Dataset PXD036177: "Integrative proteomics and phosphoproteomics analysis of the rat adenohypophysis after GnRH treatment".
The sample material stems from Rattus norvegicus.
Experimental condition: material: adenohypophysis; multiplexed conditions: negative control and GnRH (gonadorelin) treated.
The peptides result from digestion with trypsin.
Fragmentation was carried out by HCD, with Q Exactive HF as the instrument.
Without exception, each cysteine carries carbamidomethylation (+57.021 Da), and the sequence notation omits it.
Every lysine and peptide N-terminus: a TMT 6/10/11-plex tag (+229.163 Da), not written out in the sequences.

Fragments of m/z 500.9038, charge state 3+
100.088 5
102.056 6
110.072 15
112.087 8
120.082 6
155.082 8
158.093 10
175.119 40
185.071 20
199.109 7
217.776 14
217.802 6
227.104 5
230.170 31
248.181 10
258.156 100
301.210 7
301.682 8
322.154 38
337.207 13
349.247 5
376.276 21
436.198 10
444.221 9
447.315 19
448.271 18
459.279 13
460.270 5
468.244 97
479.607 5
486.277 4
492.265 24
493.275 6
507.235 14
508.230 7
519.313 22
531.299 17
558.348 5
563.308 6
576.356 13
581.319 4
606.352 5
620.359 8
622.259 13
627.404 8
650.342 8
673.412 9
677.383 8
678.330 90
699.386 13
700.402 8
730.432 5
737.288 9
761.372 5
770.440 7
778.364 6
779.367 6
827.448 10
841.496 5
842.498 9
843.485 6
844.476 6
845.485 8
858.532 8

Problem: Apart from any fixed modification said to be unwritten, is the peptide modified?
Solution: No, none.

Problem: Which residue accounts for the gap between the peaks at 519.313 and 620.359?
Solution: The two peaks differ by 101.046; this matches threonine (T), residue mass 101.048.

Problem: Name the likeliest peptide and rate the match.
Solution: AFATGSDDATCR
Estimated confidence: 99%
Other candidates: none

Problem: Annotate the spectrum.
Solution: 175.119 -> y1 | 230.170 -> cleaved tag | 519.313 -> b3 | 448.271 -> b2 | 507.235 -> y4 | 622.259 -> y5 | 158.093 -> y1-NH3 | 436.198 -> y3 | 737.288 -> y6 | 112.087 -> Imm-R-NH3 | 620.359 -> b4 | 677.383 -> b5 | 301.210 -> b1 | 120.082 -> Imm-F

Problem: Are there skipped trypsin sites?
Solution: Missed sites: 0.

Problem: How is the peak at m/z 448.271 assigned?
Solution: Ion b2 is the peak at m/z 448.271: the first 2 residues (AF), charge 1+.